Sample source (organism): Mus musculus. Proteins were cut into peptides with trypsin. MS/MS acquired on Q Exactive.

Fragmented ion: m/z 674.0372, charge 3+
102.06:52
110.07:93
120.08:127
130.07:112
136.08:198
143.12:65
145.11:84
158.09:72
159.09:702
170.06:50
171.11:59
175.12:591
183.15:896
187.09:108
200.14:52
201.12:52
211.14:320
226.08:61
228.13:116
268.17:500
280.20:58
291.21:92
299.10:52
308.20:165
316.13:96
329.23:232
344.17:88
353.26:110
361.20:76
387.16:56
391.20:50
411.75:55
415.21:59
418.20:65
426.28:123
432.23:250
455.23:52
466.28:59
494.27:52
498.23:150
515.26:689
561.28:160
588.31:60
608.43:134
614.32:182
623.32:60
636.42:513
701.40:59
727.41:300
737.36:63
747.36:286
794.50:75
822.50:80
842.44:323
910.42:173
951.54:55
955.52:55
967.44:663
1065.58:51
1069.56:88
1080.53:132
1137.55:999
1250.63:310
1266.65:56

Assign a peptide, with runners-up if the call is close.
[iTRAQ4plex]-ALPPLWENLDLVPAGDR (confidence 99%)

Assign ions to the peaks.
immonium W 159.09
y5 515.26
y1 175.12
b5 636.42
int(VPA) 268.17
y8 842.44
y7 727.41
b2 329.23
y6 614.32
int(LPP) 308.20
y5-NH3 498.23
a5 608.43
b3 426.28
y10 1069.56
whole tag 145.11
b6 822.50
a6 794.50
y1-NH3 158.09
y4 418.20
int(PPLWEN) 737.36
int(PPLWE) 623.32
b7 951.54
y9 955.52
int(PPLW) 494.27
immonium E 102.06
b8 1065.58

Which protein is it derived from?
Carbonic anhydrase 5B, mitochondrial (Ca5b, Q9QZA0), residues 47 to 63.

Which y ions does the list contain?
y1, y4, y5, y6, y7, y8, y9 and y10.

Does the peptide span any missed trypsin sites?
No missed sites.

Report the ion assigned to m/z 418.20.
The ion at m/z 418.20 is y4, corresponding to the last 4 residues (AGDR), charge 1+.